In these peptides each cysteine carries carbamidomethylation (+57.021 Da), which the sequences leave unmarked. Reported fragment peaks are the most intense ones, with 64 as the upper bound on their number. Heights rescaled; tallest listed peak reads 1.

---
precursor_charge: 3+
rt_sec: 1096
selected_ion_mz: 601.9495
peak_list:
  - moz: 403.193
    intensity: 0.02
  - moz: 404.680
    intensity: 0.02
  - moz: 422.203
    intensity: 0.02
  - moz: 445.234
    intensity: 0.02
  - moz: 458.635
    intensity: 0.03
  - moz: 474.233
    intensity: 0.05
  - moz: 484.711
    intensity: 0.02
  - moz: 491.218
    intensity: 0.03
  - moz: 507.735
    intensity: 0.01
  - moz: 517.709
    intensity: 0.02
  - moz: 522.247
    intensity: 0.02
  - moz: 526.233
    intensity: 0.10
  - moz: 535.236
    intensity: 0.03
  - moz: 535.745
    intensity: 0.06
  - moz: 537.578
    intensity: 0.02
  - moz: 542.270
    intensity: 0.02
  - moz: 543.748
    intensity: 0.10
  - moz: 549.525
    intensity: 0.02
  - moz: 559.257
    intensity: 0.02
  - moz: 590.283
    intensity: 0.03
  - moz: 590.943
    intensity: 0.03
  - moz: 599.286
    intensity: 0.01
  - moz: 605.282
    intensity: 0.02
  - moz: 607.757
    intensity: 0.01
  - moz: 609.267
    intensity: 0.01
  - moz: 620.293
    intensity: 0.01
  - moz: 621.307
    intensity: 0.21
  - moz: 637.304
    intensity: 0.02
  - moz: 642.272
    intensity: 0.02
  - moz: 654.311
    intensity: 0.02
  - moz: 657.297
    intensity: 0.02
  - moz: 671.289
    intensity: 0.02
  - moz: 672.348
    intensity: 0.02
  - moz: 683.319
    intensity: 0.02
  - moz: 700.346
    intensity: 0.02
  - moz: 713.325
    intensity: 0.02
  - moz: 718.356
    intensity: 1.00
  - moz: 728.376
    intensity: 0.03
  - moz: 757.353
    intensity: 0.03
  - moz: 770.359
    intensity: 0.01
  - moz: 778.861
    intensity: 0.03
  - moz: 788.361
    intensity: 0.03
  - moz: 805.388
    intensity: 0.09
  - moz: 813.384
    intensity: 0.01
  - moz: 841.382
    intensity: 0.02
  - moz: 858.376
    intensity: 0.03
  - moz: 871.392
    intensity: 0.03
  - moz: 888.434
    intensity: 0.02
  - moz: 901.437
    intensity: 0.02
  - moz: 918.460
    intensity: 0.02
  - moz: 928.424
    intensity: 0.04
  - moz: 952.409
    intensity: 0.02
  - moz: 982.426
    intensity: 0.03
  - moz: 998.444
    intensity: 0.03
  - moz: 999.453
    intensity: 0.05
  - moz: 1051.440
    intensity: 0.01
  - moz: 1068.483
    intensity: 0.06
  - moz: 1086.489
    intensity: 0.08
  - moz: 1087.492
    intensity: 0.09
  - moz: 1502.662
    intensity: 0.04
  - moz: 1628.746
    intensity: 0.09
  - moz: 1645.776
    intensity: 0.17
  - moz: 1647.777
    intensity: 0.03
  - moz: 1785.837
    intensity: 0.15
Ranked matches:
1. GTAGYHLGNQSPFGNAGR - fairly confident
Precursor error: -10.1 ppm | Share of listed intensity explained: 67% | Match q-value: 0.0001 | From protein: SURF4-domain-containing protein (PDIGIT_LOCUS563, A0A9W4U3L7) | Order taken from the database: G1-T2, A3-L7, G14-R18
What each peak is: {"y8 2+": 403.193, "y5": 474.233, "b10-H2O 2+": 491.218, "b11-NH3 2+": 535.236, "b11 2+": 543.748, "y6": 621.307, "b13-NH3 2+": 657.297, "b7": 700.346, "y7": 718.356, "b8": 757.353, "y15-H2O 2+": 778.861, "y8-NH3": 788.361, "y8": 805.388, "b9": 871.392, "b10-NH3": 982.426, "b10": 999.453, "b11-H2O": 1068.483, "b11": 1086.489, "y11-NH3": 1087.492, "y16-NH3": 1628.746, "y16": 1645.776}

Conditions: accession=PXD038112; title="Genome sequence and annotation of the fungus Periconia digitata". The sample material stems from Periconia digitata. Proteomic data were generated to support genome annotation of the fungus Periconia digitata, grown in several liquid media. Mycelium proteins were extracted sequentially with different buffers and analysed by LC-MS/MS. Experimental condition: strain: Y3 (CNCM I-4278); material: mycelium. Enzyme used for proteolysis: trypsin. The peptides were measured on timsTOF Pro.